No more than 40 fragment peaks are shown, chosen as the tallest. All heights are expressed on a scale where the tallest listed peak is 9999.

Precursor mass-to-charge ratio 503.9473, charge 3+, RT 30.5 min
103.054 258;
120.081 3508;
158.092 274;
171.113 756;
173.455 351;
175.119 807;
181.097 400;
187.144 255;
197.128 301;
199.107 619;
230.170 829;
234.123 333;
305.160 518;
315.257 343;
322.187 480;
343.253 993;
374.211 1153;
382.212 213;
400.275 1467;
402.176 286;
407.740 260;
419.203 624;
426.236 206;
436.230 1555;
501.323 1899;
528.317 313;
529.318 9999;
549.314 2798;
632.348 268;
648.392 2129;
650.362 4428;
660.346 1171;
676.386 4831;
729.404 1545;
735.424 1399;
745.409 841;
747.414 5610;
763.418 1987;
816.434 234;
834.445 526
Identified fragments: F immonium (120.081); y1-NH3 (158.092); internal PT-CO (171.113); y1 (175.119); internal PT-H2O (181.097); internal PT (199.107); whole tag (230.170); y2-NH3 (305.160); a1 (315.257); y2 (322.187); b1 (343.253); y6++ (374.211); b2 (400.275); y3-NH3 (419.203); internal PTIN (426.236); y3 (436.230); a3 (501.323); b3 (529.318); y4 (549.314); y5-H2O (632.348); a4 (648.392); y5 (650.362); b4 (676.386); y6-H2O (729.404); a5 (735.424); b5-H2O (745.409); y6 (747.414); b5 (763.418); y7-H2O (816.434); y7 (834.445)
Proposed sequence: [TMT6plex]-LGEFSPTINFR (99%)
Mods: a TMT 6/10/11-plex tag on the N-terminus
Elemental formula: C67[13C]4H109N16[15N]O19
Intensity explained: 93%
Bond coverage: 10 of 10
Protein's organism: Arabidopsis thaliana
Order not fixed by the main ion series: none

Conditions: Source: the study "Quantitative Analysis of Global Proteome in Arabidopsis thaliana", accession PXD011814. Derived from Arabidopsis thaliana. Recorded for this sample: material: seedling. Protease: trypsin. The fragmentation method was HCD, and the measurements were made on Q Exactive.